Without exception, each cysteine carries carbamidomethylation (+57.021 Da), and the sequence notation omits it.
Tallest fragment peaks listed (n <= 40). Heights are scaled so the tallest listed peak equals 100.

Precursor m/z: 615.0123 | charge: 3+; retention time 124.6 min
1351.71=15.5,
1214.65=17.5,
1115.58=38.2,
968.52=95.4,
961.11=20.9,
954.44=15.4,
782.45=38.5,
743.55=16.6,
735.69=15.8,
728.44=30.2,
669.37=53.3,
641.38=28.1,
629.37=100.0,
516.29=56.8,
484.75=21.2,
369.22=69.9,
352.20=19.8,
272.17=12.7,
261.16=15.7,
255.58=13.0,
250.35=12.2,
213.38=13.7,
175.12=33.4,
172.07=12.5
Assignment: STRPGVAIADFVIFPPR
ID confidence: firm, 99%
Calculated mass: 1842.0152 Da | Error: -0.1 ppm | Explained intensity: 76% | Cleavages seen: 9 of 16 | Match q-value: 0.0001 | Taxon: Sparus aurata | Precursor neutral mass: 1842.015 Da | Stretches of unproven order: S1-A7, A9-D10
Marked peaks:
1351.71=15.5 unknown,
1214.65=17.5 b12+,
1115.58=38.2 b11+,
968.52=95.4 b10+,
961.11=20.9 unknown,
954.44=15.4 unknown,
782.45=38.5 b8+,
743.55=16.6 unknown,
735.69=15.8 unknown,
728.44=30.2 y6+,
669.37=53.3 b7+,
641.38=28.1 unknown,
629.37=100.0 y5+,
516.29=56.8 y4+,
484.75=21.2 unknown,
369.22=69.9 y3+,
352.20=19.8 y3-NH3+,
272.17=12.7 y2+,
261.16=15.7 int IF,
255.58=13.0 unknown,
250.35=12.2 unknown,
213.38=13.7 unknown,
175.12=33.4 y1+,
172.07=12.5 unknown

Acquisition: This sample is of Sparus aurata origin. Sample details: material: liver; trial: hypoxia; time: 48 h. Proteolysis: trypsin. Mass spectrometer: Q Exactive.